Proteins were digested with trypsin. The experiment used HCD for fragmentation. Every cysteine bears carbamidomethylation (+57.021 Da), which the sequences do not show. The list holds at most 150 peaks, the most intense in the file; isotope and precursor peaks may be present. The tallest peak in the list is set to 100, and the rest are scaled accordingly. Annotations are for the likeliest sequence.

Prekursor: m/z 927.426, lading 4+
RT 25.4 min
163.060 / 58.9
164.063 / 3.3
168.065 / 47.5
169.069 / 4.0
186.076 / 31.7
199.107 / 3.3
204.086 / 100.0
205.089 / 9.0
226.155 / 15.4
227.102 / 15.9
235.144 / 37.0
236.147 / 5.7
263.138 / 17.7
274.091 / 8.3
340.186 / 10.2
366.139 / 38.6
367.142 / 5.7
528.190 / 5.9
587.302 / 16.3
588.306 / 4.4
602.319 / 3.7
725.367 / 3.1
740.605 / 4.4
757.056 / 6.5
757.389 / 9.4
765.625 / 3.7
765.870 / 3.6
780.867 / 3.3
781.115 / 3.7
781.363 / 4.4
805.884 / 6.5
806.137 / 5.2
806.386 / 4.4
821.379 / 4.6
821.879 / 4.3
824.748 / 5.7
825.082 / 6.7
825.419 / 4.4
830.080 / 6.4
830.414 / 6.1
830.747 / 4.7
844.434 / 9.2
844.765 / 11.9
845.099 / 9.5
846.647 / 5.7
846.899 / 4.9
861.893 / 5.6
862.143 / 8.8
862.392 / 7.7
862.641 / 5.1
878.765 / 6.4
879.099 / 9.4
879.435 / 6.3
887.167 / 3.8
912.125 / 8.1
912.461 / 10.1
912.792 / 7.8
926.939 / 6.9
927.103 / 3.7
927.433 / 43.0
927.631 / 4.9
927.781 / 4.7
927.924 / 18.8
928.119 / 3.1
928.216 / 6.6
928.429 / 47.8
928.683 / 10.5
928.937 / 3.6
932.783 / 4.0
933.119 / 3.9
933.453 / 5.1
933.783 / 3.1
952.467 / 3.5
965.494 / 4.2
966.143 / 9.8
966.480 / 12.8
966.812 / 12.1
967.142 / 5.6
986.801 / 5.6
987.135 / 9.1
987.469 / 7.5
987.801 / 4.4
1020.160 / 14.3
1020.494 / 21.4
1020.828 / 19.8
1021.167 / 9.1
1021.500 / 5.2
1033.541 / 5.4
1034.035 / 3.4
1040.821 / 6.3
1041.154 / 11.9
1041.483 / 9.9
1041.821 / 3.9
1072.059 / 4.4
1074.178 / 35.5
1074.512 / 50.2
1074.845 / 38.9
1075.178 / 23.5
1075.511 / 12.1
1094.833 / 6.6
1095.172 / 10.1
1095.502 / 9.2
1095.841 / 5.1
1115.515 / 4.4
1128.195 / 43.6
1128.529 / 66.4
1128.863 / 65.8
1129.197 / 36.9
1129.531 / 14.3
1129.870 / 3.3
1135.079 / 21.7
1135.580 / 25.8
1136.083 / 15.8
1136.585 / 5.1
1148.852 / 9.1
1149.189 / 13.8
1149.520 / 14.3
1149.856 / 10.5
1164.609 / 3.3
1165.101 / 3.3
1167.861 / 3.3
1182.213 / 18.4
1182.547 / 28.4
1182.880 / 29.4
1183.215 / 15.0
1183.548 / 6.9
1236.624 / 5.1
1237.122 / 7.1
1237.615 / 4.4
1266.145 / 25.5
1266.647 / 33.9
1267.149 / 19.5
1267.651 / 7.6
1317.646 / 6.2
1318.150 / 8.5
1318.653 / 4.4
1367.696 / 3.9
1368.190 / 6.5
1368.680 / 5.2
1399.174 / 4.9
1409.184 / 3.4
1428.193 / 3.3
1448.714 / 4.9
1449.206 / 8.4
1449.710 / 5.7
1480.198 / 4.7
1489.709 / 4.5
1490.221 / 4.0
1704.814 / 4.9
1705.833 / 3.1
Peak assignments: y_5 587.302, y_19(2+) 1033.541, b_2 +VY 263.138, b_5 +PEL 602.319, a_2 235.144, HexNAc-2H2O oxonium 168.065, HexNAc-H2O oxonium 186.076, HexNAc oxonium 204.086, HexHexNAc oxonium 366.139, Hex2HexNAc oxonium 528.190, Y5(4+) 805.884, Y1(3+) 844.434, Y2(3+) 912.125, Y3(3+) 966.143, Y4(3+) 1020.160, Y5(3+) 1074.178, Y0(2+) 1164.609, Y1(2+) 1266.145, Y2(2+) 1367.696, Y3(2+) 1448.714, internal-PE-CO 199.107, internal-PK 226.155, internal-PE 227.102, internal-PEL 340.186, HexNAc-2H2O oxonium 13C 169.069, HexNAc oxonium 13C 205.089, a_2 13C 236.147, HexHexNAc oxonium 13C 367.142, y_5 13C 588.306, Y5(4+) 13C 806.137, Y5(4+) 13C2 806.386, Y1(3+) 13C 844.765, Y1(3+) 13C2 845.099, Y2(3+) 13C 912.461, Y2(3+) 13C2 912.792, Y3(3+) 13C 966.480, Y3(3+) 13C2 966.812, Y3(3+) 13C3 967.142, Y4(3+) 13C 1020.494, Y4(3+) 13C2 1020.828, Y4(3+) 13C3 1021.167, y_19(2+) 13C 1034.035, Y5(3+) 13C 1074.512, Y5(3+) 13C2 1074.845, Y5(3+) 13C3 1075.178, Y0(2+) 13C 1165.101, Y1(2+) 13C 1266.647, Y1(2+) 13C2 1267.149, Y1(2+) 13C3 1267.651, Y2(2+) 13C 1368.190, Y2(2+) 13C2 1368.680, Y3(2+) 13C 1449.206, Y3(2+) 13C2 1449.710
Putative IDs:
1) VYPELPKPSISSNNSKPVEDK plus an N-glycan near 1378 Da; its composition is open (90%)
Measured neutral mass: 3705.675 Da